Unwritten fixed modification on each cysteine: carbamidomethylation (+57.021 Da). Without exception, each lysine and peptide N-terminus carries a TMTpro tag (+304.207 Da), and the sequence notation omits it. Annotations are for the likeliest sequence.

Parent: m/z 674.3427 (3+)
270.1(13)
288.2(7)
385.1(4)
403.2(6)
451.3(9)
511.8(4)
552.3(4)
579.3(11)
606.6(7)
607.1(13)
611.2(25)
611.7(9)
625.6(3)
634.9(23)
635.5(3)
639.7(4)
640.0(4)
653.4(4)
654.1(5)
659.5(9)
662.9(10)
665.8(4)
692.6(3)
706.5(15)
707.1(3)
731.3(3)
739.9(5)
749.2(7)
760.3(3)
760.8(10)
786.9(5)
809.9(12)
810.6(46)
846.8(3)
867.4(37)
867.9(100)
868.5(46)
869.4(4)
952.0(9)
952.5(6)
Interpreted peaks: 270.1 (y3-H2O); 288.2 (y3); 385.1 (y4-H2O); 403.2 (y4); 511.8 (b7++); 731.3 (b4); 760.8 (b11++); 809.9 (b12++); 867.9 (b13++); 952.0 (b15++)
First choice: TPPMPGHPDWVVDPAT
Estimated confidence: 90%
Calculated mass: 2020.0049 Da; Mass error: +0.7 ppm; Protein match: Aminopeptidase N (KY5_1178, A0A291Q3X4); Observed mass: 2020.006 Da; Stretches of unproven order: T1-M4, P5-H7, P8-V11, P14-A15

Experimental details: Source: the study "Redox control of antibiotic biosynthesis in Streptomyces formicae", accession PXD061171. The biological source of the sample is Streptomyces formicae. Sample details: material: whole-cell biomass; medium: SFM agar; time: 5 days growth. The peptides result from digestion with trypsin. Measured on Orbitrap Eclipse (CID). Fragments were measured at unit resolution, so match them within 0.5 m/z.